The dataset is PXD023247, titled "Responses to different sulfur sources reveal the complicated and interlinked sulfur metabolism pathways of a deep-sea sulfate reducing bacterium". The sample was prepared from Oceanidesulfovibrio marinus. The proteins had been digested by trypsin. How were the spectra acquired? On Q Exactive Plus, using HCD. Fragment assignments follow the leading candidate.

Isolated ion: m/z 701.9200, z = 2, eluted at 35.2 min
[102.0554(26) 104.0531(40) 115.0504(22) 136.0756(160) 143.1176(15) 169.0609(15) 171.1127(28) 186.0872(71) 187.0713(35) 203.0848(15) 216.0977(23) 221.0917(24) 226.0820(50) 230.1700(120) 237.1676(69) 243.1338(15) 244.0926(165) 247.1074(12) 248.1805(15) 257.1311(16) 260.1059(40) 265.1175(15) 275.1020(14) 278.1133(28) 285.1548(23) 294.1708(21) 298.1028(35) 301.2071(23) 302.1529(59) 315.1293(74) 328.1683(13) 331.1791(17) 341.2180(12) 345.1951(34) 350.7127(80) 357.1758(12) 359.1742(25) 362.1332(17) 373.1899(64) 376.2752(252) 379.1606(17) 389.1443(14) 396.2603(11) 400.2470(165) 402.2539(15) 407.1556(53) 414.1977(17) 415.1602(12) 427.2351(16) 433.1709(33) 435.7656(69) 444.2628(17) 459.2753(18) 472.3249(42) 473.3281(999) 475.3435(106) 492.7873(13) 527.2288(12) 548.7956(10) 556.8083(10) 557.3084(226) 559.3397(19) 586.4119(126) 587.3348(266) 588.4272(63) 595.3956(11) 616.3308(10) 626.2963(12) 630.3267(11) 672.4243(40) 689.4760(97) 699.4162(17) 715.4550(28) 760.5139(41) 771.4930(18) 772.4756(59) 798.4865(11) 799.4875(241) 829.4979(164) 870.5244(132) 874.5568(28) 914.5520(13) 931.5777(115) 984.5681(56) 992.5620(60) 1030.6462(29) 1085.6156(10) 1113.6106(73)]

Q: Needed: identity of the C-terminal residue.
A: Lysine, symbol K.

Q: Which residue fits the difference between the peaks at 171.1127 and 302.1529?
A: Gap 131.0402: methionine (M), residue mass 131.0405.

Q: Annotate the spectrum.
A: 376.2752: y1+ +K(tmt) | 475.3435: y2+ +V | 588.4272: y3+ +L | 689.4760: y4+ +T | 760.5139: y5+ +A | 874.5568: y6+ +N | 931.5777: y7+ +G | 1030.6462: y8+ +V | 171.1127: b2+ +LG | 302.1529: b3+ +M | 373.1899: b4+ +A | 914.5520: y7-NH3+ | 626.2963: b7-NH3+ | 143.1176: a2+ | 345.1951: a4+ | 104.0531: imm(M) | 230.1700: tag ion

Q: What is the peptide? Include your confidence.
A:
#1 LGMAVGNATLVK(tmt) (99%)

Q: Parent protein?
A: Aminotransferase (DQK91_06245, A0A6P1ZI72), residues 252 to 263.

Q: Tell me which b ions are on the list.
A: b2, b3 and b4.

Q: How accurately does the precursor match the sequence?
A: +2.7 ppm, based on a calculated m/z of 701.9181.

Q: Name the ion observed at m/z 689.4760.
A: Peak m/z 689.4760 -> y4+: the last 4 residues (TLVK), charge 1+.